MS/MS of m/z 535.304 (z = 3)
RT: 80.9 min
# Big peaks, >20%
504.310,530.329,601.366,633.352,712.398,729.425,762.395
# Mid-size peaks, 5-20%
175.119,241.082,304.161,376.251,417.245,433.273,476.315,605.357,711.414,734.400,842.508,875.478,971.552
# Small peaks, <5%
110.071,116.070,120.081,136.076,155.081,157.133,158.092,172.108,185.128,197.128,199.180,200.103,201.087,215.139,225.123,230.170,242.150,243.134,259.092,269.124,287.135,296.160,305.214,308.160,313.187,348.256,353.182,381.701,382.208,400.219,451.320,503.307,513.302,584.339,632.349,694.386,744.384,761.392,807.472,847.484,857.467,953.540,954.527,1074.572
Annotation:
175.12,y1 +R
304.16,y2 +E
417.25,y3 +L
530.33,y4 +L
601.37,y5 +A
729.43,y6 +Q
842.51,y7 +L
971.55,y8 +E
376.25,b1 +[TMTpro]-A
433.27,b2 +G
504.31,b3 +A
633.35,b4 +E
762.40,b5 +E
875.48,b6 +L
1074.57,b8 +QA
158.09,y1-NH3
287.14,y2-NH3
400.22,y3-NH3
513.30,y4-NH3
584.34,y5-NH3
711.41,y6-H2O
712.40,y6-NH3
953.54,y8-H2O
954.53,y8-NH3
744.38,b5-H2O
857.47,b6-H2O
348.26,a1
476.32,a3
605.36,a4
734.40,a5
847.48,a6
157.13,AL-CO internal
172.11,QA-CO internal
185.13,AL internal
200.10,QA internal
201.09,AE internal
215.14,EL-CO internal
225.12,EL-H2O internal
241.08,EE-H2O internal
242.15,LQ internal
243.13,EL internal
259.09,EE internal
313.19,LQA internal
305.21,intact tag
Assignment: [TMTpro]-AGAEELQALLER
Confidence in the match: 0.99
Competing matches: none in contention
Monoisotopic mass: 1602.8902 Da; Cleavages seen: 11 of 11; Species: Rattus norvegicus; Neutral mass: 1602.890 Da; Residues the ladder does not order: none

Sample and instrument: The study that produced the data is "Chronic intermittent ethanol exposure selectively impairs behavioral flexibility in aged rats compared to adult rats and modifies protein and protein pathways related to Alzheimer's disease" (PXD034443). The analysed material came from Rattus norvegicus. Sample conditions: material: hippocampus; time: young adult (8 weeks old at start); tmt mix: ethanol gavage and water gavage rats; fraction: 20. The protease used was trypsin. Measurements were performed with Q Exactive HF as the instrument.